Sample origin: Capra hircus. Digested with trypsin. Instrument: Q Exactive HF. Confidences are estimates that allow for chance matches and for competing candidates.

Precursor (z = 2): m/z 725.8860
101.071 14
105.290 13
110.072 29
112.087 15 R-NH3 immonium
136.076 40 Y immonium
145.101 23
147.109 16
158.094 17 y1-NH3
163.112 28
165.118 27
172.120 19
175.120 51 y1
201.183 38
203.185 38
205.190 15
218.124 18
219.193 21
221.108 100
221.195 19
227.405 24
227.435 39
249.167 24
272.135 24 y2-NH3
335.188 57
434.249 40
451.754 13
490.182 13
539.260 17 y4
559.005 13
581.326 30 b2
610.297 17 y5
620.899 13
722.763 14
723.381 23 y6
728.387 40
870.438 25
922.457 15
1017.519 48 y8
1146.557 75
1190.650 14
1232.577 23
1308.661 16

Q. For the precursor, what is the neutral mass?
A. 1449.757 Da, i.e. (m/z − 1.00728) × 2.

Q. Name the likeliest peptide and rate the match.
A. [+304.2054]-EFFLASYNR
Confidence: confident, 99%

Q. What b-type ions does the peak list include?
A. b2.

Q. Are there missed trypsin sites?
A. No.

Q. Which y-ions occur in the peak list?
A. y1, y4, y5, y6 and y8.